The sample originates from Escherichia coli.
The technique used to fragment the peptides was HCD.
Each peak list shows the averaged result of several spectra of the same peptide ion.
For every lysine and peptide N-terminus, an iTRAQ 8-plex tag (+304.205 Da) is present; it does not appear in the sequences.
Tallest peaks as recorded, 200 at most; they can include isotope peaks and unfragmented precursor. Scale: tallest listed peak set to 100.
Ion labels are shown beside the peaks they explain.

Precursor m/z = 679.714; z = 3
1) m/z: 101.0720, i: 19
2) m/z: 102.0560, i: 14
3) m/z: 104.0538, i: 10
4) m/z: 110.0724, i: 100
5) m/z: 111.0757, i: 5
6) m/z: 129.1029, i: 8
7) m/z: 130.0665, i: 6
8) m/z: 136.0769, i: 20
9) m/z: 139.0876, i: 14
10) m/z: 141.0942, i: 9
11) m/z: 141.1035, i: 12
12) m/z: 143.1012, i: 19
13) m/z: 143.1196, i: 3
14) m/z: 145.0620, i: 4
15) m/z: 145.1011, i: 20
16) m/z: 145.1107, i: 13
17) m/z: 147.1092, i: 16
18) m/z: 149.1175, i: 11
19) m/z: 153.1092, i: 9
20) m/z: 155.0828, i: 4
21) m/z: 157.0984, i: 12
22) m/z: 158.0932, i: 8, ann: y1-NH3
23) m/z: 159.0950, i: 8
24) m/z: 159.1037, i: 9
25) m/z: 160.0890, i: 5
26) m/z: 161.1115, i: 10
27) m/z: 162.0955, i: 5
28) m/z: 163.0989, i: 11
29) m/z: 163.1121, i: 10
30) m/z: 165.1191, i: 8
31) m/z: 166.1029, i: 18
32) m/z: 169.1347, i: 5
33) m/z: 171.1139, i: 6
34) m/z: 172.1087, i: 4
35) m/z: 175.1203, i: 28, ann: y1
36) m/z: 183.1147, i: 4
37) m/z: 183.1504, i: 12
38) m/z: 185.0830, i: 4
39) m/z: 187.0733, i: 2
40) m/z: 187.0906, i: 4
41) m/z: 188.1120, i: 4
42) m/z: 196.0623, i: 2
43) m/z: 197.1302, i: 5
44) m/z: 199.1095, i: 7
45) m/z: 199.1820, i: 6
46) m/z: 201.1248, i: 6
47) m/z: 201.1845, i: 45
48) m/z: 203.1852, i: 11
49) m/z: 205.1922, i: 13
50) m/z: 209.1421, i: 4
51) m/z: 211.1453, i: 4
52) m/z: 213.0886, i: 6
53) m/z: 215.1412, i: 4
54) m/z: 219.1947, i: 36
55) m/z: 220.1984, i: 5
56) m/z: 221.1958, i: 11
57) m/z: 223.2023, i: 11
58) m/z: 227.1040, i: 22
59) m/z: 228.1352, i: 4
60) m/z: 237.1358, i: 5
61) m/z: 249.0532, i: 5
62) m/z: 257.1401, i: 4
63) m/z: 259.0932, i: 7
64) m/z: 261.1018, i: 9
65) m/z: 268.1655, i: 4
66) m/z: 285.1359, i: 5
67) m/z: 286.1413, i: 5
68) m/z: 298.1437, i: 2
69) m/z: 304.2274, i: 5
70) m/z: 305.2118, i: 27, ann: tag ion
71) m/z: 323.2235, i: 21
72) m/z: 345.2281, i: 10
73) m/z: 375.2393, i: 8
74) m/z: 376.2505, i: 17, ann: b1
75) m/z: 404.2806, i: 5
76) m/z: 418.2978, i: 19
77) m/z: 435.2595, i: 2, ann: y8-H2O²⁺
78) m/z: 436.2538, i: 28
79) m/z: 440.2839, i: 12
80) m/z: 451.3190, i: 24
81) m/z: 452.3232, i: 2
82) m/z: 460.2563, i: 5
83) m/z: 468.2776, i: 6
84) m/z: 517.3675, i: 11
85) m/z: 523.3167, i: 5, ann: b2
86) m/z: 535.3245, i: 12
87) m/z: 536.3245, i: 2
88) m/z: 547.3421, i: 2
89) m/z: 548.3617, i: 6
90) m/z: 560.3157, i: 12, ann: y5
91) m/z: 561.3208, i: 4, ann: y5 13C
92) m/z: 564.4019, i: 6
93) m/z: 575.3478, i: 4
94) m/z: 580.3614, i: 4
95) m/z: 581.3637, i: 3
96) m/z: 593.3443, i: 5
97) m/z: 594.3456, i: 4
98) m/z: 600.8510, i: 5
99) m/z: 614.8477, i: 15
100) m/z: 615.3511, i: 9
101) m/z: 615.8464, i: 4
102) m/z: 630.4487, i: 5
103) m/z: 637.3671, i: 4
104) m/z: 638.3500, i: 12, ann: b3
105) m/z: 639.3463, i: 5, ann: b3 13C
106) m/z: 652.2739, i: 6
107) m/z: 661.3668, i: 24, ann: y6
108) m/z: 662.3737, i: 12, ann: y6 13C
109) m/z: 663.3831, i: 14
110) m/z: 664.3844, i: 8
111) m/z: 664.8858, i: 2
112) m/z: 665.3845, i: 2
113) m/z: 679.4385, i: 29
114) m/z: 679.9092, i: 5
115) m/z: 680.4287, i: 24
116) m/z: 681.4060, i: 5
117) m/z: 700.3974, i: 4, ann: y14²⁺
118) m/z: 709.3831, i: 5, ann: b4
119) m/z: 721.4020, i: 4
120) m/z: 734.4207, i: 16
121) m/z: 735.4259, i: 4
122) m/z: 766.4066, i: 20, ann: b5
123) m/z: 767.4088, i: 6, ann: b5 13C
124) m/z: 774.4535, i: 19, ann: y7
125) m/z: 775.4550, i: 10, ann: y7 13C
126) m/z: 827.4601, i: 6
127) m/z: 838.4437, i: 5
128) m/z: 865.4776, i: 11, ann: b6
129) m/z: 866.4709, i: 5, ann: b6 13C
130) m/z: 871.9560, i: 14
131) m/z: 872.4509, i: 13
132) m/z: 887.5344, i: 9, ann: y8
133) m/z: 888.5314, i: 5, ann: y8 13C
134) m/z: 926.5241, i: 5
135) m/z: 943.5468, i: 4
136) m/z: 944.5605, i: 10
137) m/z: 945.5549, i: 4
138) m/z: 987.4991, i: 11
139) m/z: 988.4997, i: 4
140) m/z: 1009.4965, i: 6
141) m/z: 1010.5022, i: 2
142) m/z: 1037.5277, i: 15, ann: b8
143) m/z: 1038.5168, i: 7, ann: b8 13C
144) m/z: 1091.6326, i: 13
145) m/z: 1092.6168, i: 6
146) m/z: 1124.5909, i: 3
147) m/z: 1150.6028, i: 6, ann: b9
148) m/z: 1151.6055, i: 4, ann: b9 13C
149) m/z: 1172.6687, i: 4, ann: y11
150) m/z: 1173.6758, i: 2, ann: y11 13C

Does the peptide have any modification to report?
Yes, this peptide carries deamidation on N7.

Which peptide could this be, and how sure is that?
{"AFDAGVN(deam)GLLITGTNLR": "firm"}

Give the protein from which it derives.
3'-5' ssDNA/RNA exonuclease TatD (tatD, P27859), residues 24 to 40.

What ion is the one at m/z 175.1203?
m/z 175.1203 is due to y1, that is, the last residue (R), charge 1+.

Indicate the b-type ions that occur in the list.
b1, b2, b3, b4, b5, b6, b8 and b9.

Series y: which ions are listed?
y1, y5, y6, y7, y8, y11 and y14.